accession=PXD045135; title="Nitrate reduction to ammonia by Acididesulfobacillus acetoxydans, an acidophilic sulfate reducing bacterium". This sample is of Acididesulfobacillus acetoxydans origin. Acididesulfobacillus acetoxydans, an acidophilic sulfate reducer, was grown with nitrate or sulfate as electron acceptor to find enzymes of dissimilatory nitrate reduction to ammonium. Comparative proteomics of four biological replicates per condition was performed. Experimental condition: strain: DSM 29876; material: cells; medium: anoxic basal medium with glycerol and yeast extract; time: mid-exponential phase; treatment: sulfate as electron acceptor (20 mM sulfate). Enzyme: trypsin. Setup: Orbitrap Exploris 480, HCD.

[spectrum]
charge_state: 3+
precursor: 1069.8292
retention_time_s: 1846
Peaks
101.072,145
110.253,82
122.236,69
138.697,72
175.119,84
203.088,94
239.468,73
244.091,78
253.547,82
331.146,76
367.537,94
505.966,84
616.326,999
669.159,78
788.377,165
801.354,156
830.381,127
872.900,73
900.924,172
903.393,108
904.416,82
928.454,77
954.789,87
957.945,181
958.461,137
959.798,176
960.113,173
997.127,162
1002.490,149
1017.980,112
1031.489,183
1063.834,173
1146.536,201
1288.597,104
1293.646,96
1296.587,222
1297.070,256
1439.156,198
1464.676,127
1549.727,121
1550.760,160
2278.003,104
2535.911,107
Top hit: MAQPWASRYPFVDGHGNFGSVDGDPAAAMR
Reliability: 0.90
Precursor mass error: +6.4 ppm
Matched intensity: 59%
Cleavages seen: 14 of 29
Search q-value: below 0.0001
From protein: DNA topoisomerase (ATP-hydrolyzing) (DEACI_2840, A0A8S0X065)
Location: 92-121
Organism: Acididesulfobacillus acetoxydans
Precursor neutral mass: 3206.466 Da
Fragment matches:
immonium Q	101.07
y(1)	175.12
b(2)	203.09
b(3)	331.15
y(6)	616.33
y(8)	788.38
y(16)^2	801.35
b(16)^2	900.92
y(9)	903.39
b(8)	928.45
b(17)^2	957.95
y(10)	1002.49
b(18)^2	1031.49
prec-H2O^3	1063.83
y(12)	1146.54
y(25)-H2O^2	1288.60
b(24)^2	1296.59
y(27)^2	1439.16
y(15)	1464.68
b(13)	1549.73